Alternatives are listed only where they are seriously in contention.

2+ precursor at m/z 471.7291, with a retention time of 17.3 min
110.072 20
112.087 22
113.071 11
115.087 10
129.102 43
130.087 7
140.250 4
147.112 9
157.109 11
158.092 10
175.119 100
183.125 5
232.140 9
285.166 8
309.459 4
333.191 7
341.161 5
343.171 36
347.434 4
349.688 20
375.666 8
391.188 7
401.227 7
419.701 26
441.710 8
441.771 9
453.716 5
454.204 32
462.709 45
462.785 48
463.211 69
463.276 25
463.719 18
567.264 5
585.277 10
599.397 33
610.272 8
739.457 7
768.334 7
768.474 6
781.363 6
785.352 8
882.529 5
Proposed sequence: SGGRDHTGR
ID confidence: fairly confident, 95%
Chemical formula: C35H59N17O14
Theoretical neutral mass: 941.4427 Da
Error: +1.0 ppm
Bond coverage: 4 of 8
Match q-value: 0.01
From protein: Large ribosomal subunit protein uL2m (MRPL2, Q5T653)
Neutral mass: 941.444 Da
Order not shown by the fragments: S1-R4, D5-H6
Interpreted peaks: 110.072 -> imm. H, 112.087 -> imm. R-NH3, 157.109 -> y1-H2O, 158.092 -> y1-NH3, 175.119 -> y1, 232.140 -> y2, 333.191 -> y3, 341.161 -> b4-NH3, 375.666 -> b8-H2O++, 391.188 -> y7-NH3++, 419.701 -> y8-NH3++, 463.211 -> prec-NH3++, 567.264 -> y5-H2O, 585.277 -> y5, 610.272 -> b6, 768.334 -> b8, 781.363 -> y7-NH3

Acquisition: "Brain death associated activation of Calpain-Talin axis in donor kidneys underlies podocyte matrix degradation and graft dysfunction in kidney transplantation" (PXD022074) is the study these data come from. Taxon: Homo sapiens. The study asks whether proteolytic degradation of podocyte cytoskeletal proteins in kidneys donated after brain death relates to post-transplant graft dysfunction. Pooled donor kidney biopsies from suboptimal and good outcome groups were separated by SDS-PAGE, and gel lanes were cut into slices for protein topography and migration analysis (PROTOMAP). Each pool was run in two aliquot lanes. Enzymatic digestion was performed using trypsin. Instrument of acquisition: Q Exactive HF.